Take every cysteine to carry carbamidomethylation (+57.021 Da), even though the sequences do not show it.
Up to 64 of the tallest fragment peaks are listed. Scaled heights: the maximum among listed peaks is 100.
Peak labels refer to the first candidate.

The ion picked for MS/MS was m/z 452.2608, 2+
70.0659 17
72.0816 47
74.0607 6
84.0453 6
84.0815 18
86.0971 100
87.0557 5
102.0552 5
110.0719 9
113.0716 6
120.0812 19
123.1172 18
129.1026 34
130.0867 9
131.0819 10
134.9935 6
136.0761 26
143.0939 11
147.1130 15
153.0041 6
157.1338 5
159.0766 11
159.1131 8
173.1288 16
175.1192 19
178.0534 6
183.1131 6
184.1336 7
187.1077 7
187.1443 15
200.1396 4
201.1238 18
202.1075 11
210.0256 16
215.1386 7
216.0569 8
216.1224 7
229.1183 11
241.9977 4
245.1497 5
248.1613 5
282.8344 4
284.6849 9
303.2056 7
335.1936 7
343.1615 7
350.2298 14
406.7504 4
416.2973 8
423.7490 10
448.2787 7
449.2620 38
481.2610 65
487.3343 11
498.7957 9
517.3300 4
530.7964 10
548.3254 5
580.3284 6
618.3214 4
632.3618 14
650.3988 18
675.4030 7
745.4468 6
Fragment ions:
- y1 +K, 147.1130
- y2 +T, 248.1613
- y3 +S, 335.1936
- y4 +L, 448.2787
- y6 +NI, 675.4030
- b2 +LD, 229.1183
- b3 +N, 343.1615
- y1-H2O, 129.1026
- y1-NH3, 130.0867
- a2, 201.1238
- Imm-T, 74.0607
- Imm-K-NH3, 84.0815
- Imm-L/I, 86.0971
- Imm-N, 87.0557
Putative IDs:
  LDNILSTK: 0.99
Molecular formula: C39H70N10O14; Error: -0.3 ppm; Bond coverage: 6 of 7; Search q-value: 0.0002; Source protein: Adenylate kinase (adenylate, D7FV44); Position in protein: 118-125; Species: Ectocarpus siliculosus; Neutral mass: 902.507 Da; Residues whose order the peaks leave open: L1-D2

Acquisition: The sample under study is from Ectocarpus siliculosus. Conditions of this sample: strain: Ec32; material: histones from isolated nuclei; extract: acid-extracted histones, SDS-PAGE gel band, protease digest. The peptides come from proteins digested with trypsin. The peptide ions were fragmented by HCD; the mass spectrometer was Q Exactive HF-X.